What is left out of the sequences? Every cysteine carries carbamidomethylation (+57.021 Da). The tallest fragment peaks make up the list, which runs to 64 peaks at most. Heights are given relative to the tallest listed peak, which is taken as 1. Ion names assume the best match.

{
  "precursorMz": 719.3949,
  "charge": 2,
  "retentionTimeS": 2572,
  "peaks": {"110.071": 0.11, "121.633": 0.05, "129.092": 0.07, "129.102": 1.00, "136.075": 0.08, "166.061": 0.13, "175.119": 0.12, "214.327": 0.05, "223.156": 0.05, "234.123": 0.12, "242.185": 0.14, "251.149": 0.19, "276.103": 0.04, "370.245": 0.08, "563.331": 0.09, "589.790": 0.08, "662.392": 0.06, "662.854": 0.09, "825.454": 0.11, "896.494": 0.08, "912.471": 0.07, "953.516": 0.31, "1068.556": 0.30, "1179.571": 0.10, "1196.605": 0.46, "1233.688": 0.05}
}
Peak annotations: y1 +R = 175.119, y4 +QFL = 563.331, y5 +V = 662.392, y6 +Y = 825.454, y7 +A = 896.494, y8 +G = 953.516, y9 +D = 1068.556, y10 +Q = 1196.605, y11²⁺ +K = 662.854, b2 +LK = 242.185, b3 +Q = 370.245, y10-NH3 = 1179.571, y10-H2O²⁺ = 589.790, imm Y = 136.075
Proposed peptide: LKQDGAYVQFLR, almost certain
Mods: none
Mass error: -1.6 ppm
Intensity explained: 52%
Bonds covered: 9 of 11
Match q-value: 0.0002
Neutral mass: 1436.775 Da

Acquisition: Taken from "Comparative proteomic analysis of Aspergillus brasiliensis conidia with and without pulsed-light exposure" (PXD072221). Taxon: Aspergillus brasiliensis CBS 101740. Conditions of this sample: strain: CBS 101740; material: conidia; treatment: pulsed light; dose: 1.24 J/cm2. The peptides come from proteins digested with trypsin. MS/MS acquired on Q Exactive HF.